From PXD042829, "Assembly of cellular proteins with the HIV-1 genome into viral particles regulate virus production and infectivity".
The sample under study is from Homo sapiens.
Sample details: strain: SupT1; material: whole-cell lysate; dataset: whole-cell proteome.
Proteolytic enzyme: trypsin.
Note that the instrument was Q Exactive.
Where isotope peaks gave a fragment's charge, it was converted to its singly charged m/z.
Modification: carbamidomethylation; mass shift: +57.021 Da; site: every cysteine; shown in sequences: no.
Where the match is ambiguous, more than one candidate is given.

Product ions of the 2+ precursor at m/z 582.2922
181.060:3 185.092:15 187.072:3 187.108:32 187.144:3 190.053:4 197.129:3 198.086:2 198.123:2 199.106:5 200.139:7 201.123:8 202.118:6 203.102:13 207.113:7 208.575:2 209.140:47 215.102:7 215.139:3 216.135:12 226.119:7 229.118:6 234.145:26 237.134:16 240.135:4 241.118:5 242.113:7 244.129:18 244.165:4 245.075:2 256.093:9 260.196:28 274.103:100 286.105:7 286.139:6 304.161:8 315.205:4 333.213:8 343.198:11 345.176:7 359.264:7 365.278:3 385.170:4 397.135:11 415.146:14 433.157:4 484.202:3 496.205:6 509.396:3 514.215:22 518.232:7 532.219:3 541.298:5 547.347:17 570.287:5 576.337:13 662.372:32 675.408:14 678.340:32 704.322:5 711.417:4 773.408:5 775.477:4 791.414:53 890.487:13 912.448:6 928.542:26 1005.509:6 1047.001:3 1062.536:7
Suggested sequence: TGDVEDSTVLK
Probability: 99%
Other candidates: none in contention
Mods: none; Molecular formula: C48H82N12O21; Theoretical neutral mass: 1162.5717 Da; Precursor mass error: -1.6 ppm; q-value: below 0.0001; Protein match: FAS-associated factor 1 (FAF1, Q9UNN5); Precursor neutral mass: 1162.570 Da
Marked peaks: y2+ (260.20), y3+ (359.26), y5+ (547.35), y6+ (662.37), y7+ (791.41), y8+ (890.49), y9+ (1005.51), y10+ (1062.54), b3+ (274.10), y7-H2O+ (773.41), b3-H2O+ (256.09), b5-H2O+ (484.20), internal EDST (433.16)